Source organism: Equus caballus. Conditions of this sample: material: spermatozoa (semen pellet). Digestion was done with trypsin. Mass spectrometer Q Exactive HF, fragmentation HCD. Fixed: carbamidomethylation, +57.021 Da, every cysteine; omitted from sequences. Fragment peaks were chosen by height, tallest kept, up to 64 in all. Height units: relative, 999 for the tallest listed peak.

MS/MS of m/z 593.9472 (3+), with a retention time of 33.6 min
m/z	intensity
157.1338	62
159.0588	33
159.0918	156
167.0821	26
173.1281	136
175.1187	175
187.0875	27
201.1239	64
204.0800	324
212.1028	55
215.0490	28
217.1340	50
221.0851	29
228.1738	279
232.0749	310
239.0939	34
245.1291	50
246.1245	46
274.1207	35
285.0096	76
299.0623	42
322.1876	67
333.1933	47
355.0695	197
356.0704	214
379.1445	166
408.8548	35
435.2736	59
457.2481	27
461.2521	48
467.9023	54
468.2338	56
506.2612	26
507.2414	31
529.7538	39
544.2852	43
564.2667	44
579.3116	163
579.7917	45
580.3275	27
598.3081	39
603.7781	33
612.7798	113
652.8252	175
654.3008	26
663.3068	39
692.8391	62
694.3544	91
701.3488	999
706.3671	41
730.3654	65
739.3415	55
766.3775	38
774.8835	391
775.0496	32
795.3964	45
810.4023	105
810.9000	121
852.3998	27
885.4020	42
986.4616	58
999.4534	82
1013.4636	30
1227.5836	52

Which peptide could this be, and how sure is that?
CAFPFVYRGQTYDR (0.99)

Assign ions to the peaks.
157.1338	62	unassigned
159.0588	33	unassigned
159.0918	156	unassigned
167.0821	26	unassigned
173.1281	136	unassigned
175.1187	175	y1
187.0875	27	unassigned
201.1239	64	unassigned
204.0800	324	a2
212.1028	55	unassigned
215.0490	28	unassigned
217.1340	50	int FP-CO
221.0851	29	unassigned
228.1738	279	unassigned
232.0749	310	b2
239.0939	34	unassigned
245.1291	50	int FP
246.1245	46	unassigned
274.1207	35	unassigned
285.0096	76	unassigned
299.0623	42	unassigned
322.1876	67	unassigned
333.1933	47	unassigned
355.0695	197	unassigned
356.0704	214	unassigned
379.1445	166	b3
408.8548	35	unassigned
435.2736	59	unassigned
457.2481	27	unassigned
461.2521	48	unassigned
467.9023	54	y11³⁺
468.2338	56	y11³⁺ iso1
506.2612	26	unassigned
507.2414	31	unassigned
529.7538	39	y8²⁺
544.2852	43	unassigned
564.2667	44	unassigned
579.3116	163	unassigned
579.7917	45	unassigned
580.3275	27	unassigned
598.3081	39	unassigned
603.7781	33	unassigned
612.7798	113	unassigned
652.8252	175	y10²⁺
654.3008	26	unassigned
663.3068	39	unassigned
692.8391	62	y11-NH3²⁺
694.3544	91	unassigned
701.3488	999	y11²⁺
706.3671	41	unassigned
730.3654	65	unassigned
739.3415	55	y6
766.3775	38	y12-NH3²⁺
774.8835	391	y12²⁺
775.0496	32	unassigned
795.3964	45	unassigned
810.4023	105	y13²⁺
810.9000	121	y13²⁺ iso1
852.3998	27	unassigned
885.4020	42	b7
986.4616	58	unassigned
999.4534	82	unassigned
1013.4636	30	unassigned
1227.5836	52	unassigned